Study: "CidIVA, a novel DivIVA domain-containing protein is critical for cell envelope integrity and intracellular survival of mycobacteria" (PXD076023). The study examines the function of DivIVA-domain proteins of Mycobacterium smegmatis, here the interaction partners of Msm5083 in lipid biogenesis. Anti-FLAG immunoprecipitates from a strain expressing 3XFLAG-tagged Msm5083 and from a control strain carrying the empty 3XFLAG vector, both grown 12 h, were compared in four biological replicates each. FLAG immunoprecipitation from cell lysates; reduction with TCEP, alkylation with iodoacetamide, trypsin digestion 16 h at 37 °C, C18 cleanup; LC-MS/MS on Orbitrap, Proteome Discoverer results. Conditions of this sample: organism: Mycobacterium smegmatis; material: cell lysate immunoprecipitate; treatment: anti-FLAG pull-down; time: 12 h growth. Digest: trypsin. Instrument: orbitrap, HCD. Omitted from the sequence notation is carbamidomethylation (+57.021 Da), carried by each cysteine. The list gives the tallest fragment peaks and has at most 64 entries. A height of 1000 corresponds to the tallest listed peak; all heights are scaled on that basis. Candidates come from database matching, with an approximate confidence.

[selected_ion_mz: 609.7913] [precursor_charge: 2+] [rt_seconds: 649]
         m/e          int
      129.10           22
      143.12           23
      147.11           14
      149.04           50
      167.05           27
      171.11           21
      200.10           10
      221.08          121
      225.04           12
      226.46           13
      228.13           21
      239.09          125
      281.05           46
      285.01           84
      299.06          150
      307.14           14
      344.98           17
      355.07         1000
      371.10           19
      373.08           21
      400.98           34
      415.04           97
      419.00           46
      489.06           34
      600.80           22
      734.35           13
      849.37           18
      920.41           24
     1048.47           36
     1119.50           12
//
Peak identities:
y1 +K 147.11
y2 +C 307.14
y6 734.35
y7 +D 849.37
y8 +A 920.41
y10 +GA 1048.47
y11 +A 1119.50
b2 +VA 171.11
b3 +G 228.13
y1-H2O 129.10
a2 143.12
Candidate sequences:
- VAGAADAQEVCK - 0.90
PTMs: only the fixed ones
Precursor error: -2.5 ppm
Bonds covered: 8 of 11
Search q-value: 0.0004
Neutral mass: 1217.568 Da